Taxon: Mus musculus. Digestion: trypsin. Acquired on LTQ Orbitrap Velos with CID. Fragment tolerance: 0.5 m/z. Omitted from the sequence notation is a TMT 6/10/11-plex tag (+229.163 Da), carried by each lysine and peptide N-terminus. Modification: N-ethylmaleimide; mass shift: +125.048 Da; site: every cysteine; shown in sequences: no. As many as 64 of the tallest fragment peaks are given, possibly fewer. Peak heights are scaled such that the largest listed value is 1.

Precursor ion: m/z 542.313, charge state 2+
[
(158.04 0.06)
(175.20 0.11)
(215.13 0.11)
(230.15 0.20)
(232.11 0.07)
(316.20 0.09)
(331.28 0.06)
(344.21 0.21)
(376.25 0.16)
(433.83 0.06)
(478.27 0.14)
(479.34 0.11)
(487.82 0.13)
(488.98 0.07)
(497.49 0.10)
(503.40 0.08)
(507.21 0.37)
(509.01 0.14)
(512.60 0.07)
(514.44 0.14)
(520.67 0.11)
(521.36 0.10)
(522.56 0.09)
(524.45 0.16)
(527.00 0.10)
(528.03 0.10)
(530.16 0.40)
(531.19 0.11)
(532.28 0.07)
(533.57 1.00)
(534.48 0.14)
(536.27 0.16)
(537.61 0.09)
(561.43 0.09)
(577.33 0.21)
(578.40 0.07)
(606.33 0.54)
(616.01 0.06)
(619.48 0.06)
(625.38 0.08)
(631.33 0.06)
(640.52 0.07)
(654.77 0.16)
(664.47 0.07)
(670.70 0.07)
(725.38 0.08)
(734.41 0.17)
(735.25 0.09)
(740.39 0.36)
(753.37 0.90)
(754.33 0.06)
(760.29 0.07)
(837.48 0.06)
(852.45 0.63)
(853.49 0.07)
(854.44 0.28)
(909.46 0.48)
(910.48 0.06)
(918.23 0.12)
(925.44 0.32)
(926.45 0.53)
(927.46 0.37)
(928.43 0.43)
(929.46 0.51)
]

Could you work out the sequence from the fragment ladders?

With m/z 542.313 and charge 2+, the precursor has a neutral mass of 1082.611 Da.

y series from the C-terminal end, starting value H2O + H+ (19.018):
y1 175.20: +156.18 = R
y2 232.11: +56.91 = G
y3 331.28: +99.17 = V
y4 478.27: +146.99 = F
y5 577.33: +99.06 = V
y6 740.39: +163.06 = Y
From the last y ion to the whole peptide (MH+): 343.23 = N with the terminal +229.16

Start at 1.007 (a proton) and follow the b series from the N-terminus:
b1 344.21: +343.20 = N with the terminal +229.16
b2 507.21: +163.00 = Y
b3 606.33: +99.12 = V
b4 753.37: +147.04 = F
b5 852.45: +99.08 = V
b6 909.46: +57.01 = G
Step from the last b ion to MH+ less water: 156.15 = R

With a calculated mass of 1082.608 Da, NYVFVGR is the matched peptide.

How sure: 0.99
Fragment ions: y1 (175.20) | y2 (232.11) | y3 (331.28) | y4 (478.27) | y5 (577.33) | y6 (740.39) | b1 (344.21) | b2 (507.21) | b3 (606.33) | b4 (753.37) | b5 (852.45) | b6 (909.46) | y1-NH3 (158.04) | y2-NH3 (215.13) | a1 (316.20) | a4 (725.38) | parent-H2O++ (533.57) | b4 13C (754.33) | b5 13C (853.49) | b6 13C (910.48)